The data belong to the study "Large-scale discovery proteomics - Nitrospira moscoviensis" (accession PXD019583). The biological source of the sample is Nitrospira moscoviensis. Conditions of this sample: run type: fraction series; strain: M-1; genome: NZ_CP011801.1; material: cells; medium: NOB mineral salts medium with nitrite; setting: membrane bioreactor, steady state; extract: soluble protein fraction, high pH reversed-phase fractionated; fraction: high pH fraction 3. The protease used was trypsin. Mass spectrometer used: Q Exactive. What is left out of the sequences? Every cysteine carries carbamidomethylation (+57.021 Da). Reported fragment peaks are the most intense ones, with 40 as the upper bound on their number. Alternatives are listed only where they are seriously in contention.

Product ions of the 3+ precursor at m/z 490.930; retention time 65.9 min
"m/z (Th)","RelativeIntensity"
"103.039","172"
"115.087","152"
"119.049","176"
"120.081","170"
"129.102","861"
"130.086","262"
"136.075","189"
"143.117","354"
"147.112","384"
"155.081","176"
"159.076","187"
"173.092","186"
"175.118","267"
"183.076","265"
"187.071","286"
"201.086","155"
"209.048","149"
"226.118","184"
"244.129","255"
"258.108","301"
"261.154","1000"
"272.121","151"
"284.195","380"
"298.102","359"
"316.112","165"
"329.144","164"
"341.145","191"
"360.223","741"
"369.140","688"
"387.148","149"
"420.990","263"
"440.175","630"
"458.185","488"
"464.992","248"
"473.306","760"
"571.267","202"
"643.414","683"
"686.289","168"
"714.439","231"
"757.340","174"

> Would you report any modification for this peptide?
None.

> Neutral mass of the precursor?
Evaluating 3 × (m/z − 1.00728) gives 1469.768 Da.

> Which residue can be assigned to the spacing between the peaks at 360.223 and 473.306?
The observed gap, 113.083, agrees with the residue mass of leucine or isoleucine (L/I), 113.084.

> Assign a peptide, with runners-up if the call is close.
  EADAALDAAGIIVNK	0.99

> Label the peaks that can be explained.
y1: 147.112
y2: 261.154
y3: 360.223
y4: 473.306
y6: 643.414
y7: 714.439
b2: 201.086
b3: 316.112
b4: 387.148
b5: 458.185
b6: 571.267
b7: 686.289
b8: 757.340
y1-H2O: 129.102
y1-NH3: 130.086
y2-NH3: 244.129
b2-H2O: 183.076
b3-H2O: 298.102
b4-H2O: 369.140
b5-H2O: 440.175
a2: 173.092
internal AD-CO: 159.076
internal AD: 187.071
internal ADA: 258.108
internal GII: 284.195
internal ADAA: 329.144

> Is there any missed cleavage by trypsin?
Count: 0.